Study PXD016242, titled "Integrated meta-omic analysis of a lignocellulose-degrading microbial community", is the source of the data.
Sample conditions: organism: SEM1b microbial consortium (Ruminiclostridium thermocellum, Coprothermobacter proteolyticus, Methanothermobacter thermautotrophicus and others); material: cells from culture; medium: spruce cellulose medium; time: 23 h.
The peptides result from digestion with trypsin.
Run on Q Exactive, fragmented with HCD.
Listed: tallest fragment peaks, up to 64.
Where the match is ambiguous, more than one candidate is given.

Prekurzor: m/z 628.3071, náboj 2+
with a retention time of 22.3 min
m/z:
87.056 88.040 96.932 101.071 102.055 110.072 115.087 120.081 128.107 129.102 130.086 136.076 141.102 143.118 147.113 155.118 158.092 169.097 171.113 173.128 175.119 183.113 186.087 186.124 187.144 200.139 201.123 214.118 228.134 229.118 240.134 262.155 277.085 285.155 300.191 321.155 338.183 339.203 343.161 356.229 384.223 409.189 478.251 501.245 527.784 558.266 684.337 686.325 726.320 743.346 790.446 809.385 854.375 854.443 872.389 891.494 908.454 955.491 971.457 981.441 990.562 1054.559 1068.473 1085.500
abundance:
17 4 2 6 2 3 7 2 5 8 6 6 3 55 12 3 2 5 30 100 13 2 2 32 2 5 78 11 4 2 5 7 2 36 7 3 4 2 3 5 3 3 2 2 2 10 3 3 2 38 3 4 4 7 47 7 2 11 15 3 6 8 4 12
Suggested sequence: GINVEGQGYYR - near certain
Elemental formula: C55H82N16O18
Intensity explained: 65%
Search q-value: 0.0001
Source protein: Extracellular solute-binding protein family 3 (TEPIRE1_0861, F4LX01)
Protein positions: 136-146
Species: Tepidanaerobacter acetatoxydans
Precursor neutral mass: 1254.600 Da
Order taken from the database: G1-I2
Ion assignments: 175.12 y1, 338.18 y2, 501.25 y3, 558.27 y4, 686.33 y5, 743.35 y6, 872.39 y7, 971.46 y8, 1085.50 y9, 171.11 b2, 285.16 b3, 384.22 b4, 158.09 y1-NH3, 321.16 y2-NH3, 726.32 y6-NH3, 854.38 y7-H2O, 1068.47 y9-NH3, 143.12 a2, 356.23 a4, 186.09 int. GQ, 186.12 int. NV-CO, 200.14 int. IN-CO, 201.12 int. VE-CO, 214.12 int. NV, 228.13 int. IN, 229.12 int. VE, 343.16 int. NVE, 87.06 immonium N, 101.07 immonium Q, 102.06 immonium E, 136.08 immonium Y